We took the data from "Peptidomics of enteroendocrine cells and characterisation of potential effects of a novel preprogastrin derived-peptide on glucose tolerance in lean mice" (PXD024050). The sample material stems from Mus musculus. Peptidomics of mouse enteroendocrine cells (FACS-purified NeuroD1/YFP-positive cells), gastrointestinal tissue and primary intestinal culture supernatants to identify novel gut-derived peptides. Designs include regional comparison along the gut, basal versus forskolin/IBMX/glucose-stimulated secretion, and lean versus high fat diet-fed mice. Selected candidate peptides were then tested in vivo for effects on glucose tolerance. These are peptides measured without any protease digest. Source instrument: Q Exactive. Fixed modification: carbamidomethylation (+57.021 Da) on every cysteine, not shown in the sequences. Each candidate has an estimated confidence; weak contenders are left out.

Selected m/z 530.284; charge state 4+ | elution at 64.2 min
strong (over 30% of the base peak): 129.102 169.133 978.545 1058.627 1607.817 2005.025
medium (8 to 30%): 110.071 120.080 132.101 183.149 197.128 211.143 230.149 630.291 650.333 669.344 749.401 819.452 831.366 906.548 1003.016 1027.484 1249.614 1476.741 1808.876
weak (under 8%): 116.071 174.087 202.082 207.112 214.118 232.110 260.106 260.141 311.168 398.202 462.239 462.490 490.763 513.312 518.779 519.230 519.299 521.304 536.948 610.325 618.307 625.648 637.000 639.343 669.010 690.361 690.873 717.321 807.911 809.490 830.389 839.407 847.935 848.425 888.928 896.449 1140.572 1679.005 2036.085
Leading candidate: LPVNSPMTKGDTKVMKCVL [99%]
Explained intensity: 35%; Cleavages seen: 11 of 18; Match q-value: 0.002; From protein: Chromogranin-A (Chga, P26339); Observed mass: 2117.107 Da
Fragment annotation: y18+ 2005.025, y8+ 978.545, y14+ 1607.817, y16+ 1808.876, b2+ 211.143, y5+ 650.333, a2+ 183.149, y1+ 132.101, y18++ 1003.016, y6+ 749.401, int(PMTKGD) 630.291, b11+ 1140.572, int(PVNS) 398.202, y15-NH3++ 839.407, y12++ 690.361, int(PVN) 311.168, y18+++ 669.010, y4+ 519.299, y16-NH3++ 896.449, y15++ 847.935